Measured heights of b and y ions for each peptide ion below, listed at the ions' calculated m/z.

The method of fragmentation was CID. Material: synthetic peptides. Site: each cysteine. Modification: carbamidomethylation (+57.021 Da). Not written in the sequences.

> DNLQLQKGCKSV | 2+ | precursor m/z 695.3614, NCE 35
205.12, 2% <y2>
230.08, 27% <b2>
333.21, 9% <y3>
343.16, 24% <b3>
403.71, 1% <y7++>
420.73, 1% <b7++>
449.24, 1% <b8++>
460.26, 1% <y8++>
471.22, 15% <b4>
493.24, 4% <y4>
524.28, 7% <y9++>
529.26, 1% <b9++>
550.27, 36% <y5>
580.83, 38% <y10++>
584.30, 34% <b5>
593.31, 14% <b10++>
636.82, 100% <b11++>
637.85, 71% <y11++>
678.36, 47% <y6>
712.36, 8% <b6>
806.42, 25% <y7>
840.46, 4% <b7>
897.48, 11% <b8>
919.50, 61% <y8>
1047.56, 18% <y9>
1057.51, 44% <b9>
1160.65, 2% <y10>
1185.60, 13% <b10>

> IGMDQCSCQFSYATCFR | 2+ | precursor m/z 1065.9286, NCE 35
302.15, 1% <b3>
322.19, 4% <y2>
417.18, 6% <b4>
482.22, 23% <y3>
526.24, 1% <y8++>
545.24, 5% <b5>
583.27, 47% <y4>
590.27, 2% <y9++>
654.30, 75% <y5>
670.28, 4% <y10++>
705.27, 5% <b6>
792.30, 3% <b7>
793.81, 3% <y12++>
817.37, 55% <y6>
857.84, 11% <y13++>
904.40, 100% <y7>
915.36, 9% <y14++>
952.33, 8% <b8>
980.88, 7% <y15++>
1009.39, 9% <y16++>
1051.47, 50% <y8>
1080.39, 6% <b9>
1179.53, 29% <y9>
1227.46, 23% <b10>
1314.49, 11% <b11>
1339.56, 26% <y10>
1426.59, 47% <y11>
1477.55, 14% <b12>
1548.59, 15% <b13>
1586.62, 30% <y12>
1649.64, 5% <b14>
1714.68, 8% <y13>
1809.67, 2% <b15>
1829.70, 2% <y14>
1956.74, 12% <b16>
1960.74, 1% <y15>

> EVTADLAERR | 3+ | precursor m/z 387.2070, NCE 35
166.11, 1% <y2++>
175.12, 27% <y1>
229.12, 3% <b2>
230.63, 2% <y3++>
266.15, 6% <y4++>
322.70, 15% <y5++>
330.17, 2% <b3>
331.22, 1% <y2>
380.21, 42% <y6++>
401.20, 1% <b4>
415.73, 56% <y7++>
460.26, 1% <y3>
466.25, 100% <y8++>
515.79, 3% <y9++>
516.23, 2% <b5>
531.30, 1% <y4>
629.31, 1% <b6>
644.38, 1% <y5>
700.35, 1% <b7>
829.39, 1% <b8>
830.45, 1% <y7>

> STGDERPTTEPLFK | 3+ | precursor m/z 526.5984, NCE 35
189.09, 5% <b2>
204.14, 1% <y3++>
246.11, 1% <b3>
252.66, 1% <y4++>
294.18, 1% <y2>
317.18, 1% <y5++>
323.64, 1% <b6++>
361.14, 1% <b4>
367.71, 1% <y6++>
372.17, 1% <b7++>
407.27, 1% <y3>
418.23, 1% <y7++>
422.69, 1% <b8++>
466.76, 1% <y8++>
473.22, 1% <b9++>
504.32, 1% <y4>
537.74, 1% <b10++>
544.81, 2% <y9++>
609.33, 6% <y10++>
633.36, 1% <y5>
642.81, 1% <b12++>
646.28, 1% <b6>
666.84, 5% <y11++>
695.35, 100% <y12++>
716.34, 1% <b13++>
734.41, 1% <y6>
743.33, 1% <b7>
745.88, 3% <y13++>
835.46, 1% <y7>
844.38, 1% <b8>
932.51, 1% <y8>
945.43, 1% <b9>
1074.47, 1% <b10>

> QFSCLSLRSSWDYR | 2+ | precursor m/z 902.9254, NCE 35
276.13, 1% <b2>
338.18, 57% <y2>
363.17, 1% <b3>
453.21, 1% <y3>
485.23, 1% <y7++>
523.20, 1% <b4>
540.27, 1% <b9++>
541.77, 1% <y8++>
585.29, 1% <y9++>
636.28, 1% <b5>
639.29, 2% <y4>
676.82, 1% <b11++>
721.85, 2% <y11++>
723.31, 1% <b6>
726.32, 2% <y5>
734.34, 2% <b12++>
765.36, 3% <y12++>
813.35, 15% <y6>
836.40, 2% <b7>
969.45, 1% <y7>
992.50, 2% <b8>
1079.53, 1% <b9>
1082.54, 1% <y8>
1166.56, 1% <b10>
1169.57, 1% <y9>
1282.65, 1% <y10>
1352.64, 1% <b11>
1442.68, 1% <y11>
1467.67, 100% <b12>
1529.72, 1% <y12>
1630.73, 2% <b13>
1676.78, 1% <y13>

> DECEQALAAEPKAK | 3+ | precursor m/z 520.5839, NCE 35
147.11, 1% <y1>
218.15, 4% <y2>
222.15, 1% <y4++>
245.08, 10% <b2>
286.67, 1% <y5++>
322.19, 1% <y6++>
346.24, 1% <y3>
357.71, 3% <y7++>
405.11, 4% <b3>
414.25, 2% <y8++>
443.30, 4% <y4>
449.77, 3% <y9++>
513.80, 8% <y10++>
534.15, 1% <b4>
572.34, 2% <y5>
578.32, 26% <y11++>
643.38, 4% <y6>
658.34, 100% <y12++>
662.21, 1% <b5>
707.32, 1% <b13++>
714.41, 5% <y7>
722.86, 1% <y13++>
733.25, 4% <b6>
827.50, 1% <y8>
846.33, 2% <b7>
917.37, 1% <b8>
1026.59, 1% <y10>

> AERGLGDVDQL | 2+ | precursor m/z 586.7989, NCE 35
201.09, 2% <b2>
260.16, 8% <y2>
264.15, 1% <b5++>
350.17, 1% <b7++>
357.19, 10% <b3>
375.19, 13% <y3>
399.71, 4% <b8++>
414.21, 3% <b4>
457.22, 35% <b9++>
474.26, 8% <y4>
486.76, 2% <y9++>
521.25, 100% <b10++>
527.29, 25% <b5>
551.28, 2% <y10++>
584.32, 1% <b6>
589.28, 1% <y5>
646.30, 9% <y6>
699.34, 26% <b7>
759.39, 1% <y7>
798.41, 64% <b8>
816.41, 4% <y8>
913.44, 32% <b9>
972.51, 4% <y9>
1041.50, 7% <b10>
1101.55, 1% <y10>

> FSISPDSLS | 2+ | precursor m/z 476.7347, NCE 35
219.13, 4% <y2>
235.11, 81% <b2>
306.17, 15% <y3>
348.19, 14% <b3>
421.19, 10% <y4>
435.22, 60% <b4>
518.25, 52% <y5>
532.28, 4% <b5>
605.28, 95% <y6>
647.30, 15% <b6>
718.36, 100% <y7>
734.34, 13% <b7>
805.39, 26% <y8>
847.42, 8% <b8>